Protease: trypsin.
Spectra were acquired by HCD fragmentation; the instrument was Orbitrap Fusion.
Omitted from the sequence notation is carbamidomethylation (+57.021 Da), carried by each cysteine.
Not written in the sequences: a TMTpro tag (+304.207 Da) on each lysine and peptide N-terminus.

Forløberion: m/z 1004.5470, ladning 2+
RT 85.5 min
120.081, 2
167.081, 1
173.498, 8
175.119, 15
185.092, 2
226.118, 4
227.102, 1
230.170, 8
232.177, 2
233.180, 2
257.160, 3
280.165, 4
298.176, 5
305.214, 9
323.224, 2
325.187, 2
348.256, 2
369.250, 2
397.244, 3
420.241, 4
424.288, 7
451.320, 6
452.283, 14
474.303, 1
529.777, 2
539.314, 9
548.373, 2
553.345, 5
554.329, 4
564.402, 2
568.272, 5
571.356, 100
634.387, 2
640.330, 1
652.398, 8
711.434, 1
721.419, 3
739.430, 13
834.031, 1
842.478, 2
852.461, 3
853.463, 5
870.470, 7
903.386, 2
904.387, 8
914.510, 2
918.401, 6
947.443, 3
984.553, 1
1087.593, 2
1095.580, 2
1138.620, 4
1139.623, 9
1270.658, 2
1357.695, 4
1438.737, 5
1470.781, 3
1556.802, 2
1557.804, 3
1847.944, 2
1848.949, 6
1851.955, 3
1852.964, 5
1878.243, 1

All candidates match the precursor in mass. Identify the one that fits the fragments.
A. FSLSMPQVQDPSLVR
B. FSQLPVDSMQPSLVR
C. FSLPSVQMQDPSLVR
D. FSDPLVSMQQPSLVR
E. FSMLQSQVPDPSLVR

Best fit: A
For the b and y ions, the match counts are 11 for A, 6 for B, 7 for C, 6 for D and 6 for E.

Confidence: firm, 99%
Marked peaks: 571.36 (y5) | 175.12 (y1) | 452.28 (b1) | 739.43 (b4) | 539.31 (b2) | 305.21 (intact tag) | 652.40 (b3) | 870.47 (b5) | 424.29 (a1) | 553.35 (y5-H2O) | 298.18 (internal-PSL) | 568.27 (internal-PQVQD) | 1138.62 (y10) | 554.33 (y5-NH3) | 226.12 (internal-PQ) | 280.17 (internal-PSL-H2O) | 721.42 (b4-H2O) | 852.46 (b5-H2O) | 397.24 (internal-PSLV) | 1557.80 (y14 iso1) | 257.16 (y2-NH3) | 1095.58 (b7) | 120.08 (imm. F) | 634.39 (b3-H2O) | 842.48 (a5) | 325.19 (internal-PQV) | 185.09 (internal-PS) | 1556.80 (y14) | 167.08 (internal-PS-H2O) | 711.43 (a4) | 474.30 (y4)